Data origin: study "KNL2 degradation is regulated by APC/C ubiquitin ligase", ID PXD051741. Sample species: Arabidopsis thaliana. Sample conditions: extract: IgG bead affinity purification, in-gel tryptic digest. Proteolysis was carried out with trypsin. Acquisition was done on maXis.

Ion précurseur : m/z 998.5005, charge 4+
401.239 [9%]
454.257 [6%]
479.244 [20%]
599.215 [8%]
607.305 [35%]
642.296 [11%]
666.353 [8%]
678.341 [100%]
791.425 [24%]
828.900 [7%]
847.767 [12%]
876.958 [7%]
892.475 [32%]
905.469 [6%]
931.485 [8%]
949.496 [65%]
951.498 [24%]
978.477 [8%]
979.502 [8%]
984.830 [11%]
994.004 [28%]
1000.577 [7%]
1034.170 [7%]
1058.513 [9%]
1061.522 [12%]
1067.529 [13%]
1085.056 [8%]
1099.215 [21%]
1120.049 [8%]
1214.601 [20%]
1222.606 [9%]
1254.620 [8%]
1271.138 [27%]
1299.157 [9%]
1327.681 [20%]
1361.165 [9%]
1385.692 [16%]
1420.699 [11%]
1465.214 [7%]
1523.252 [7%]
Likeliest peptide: IKPDPDNGTITITDTGIGMTKEELIDC(+57.02)LGTIAQSGTSK
Probability: 90%
Modifications: carbamidomethylation on C27; Elemental formula: C168H284N44O63S2; Calculated monoisotopic mass: 3989.9813 Da; Backbone bonds with an ion: 14 of 37; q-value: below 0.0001; Residues whose order the peaks leave open: I1-D6, N7-I17, M19-E23, S34-K38
Assignments:
m/z 678.341: y7
m/z 949.496: y10
m/z 607.305: y6
m/z 892.475: y9
m/z 994.004: p-H2O⁴⁺
m/z 1271.138: b24²⁺
m/z 791.425: y8
m/z 1327.681: b25²⁺
m/z 1214.601: b23²⁺
m/z 479.244: y5
m/z 1067.529: b30³⁺
m/z 847.767: b24³⁺
m/z 1222.606: y12
m/z 1120.049: y21²⁺
m/z 931.485: y10-H2O
m/z 666.353: b6
m/z 1465.214: b27²⁺
m/z 876.958: b17²⁺
m/z 905.469: b18²⁺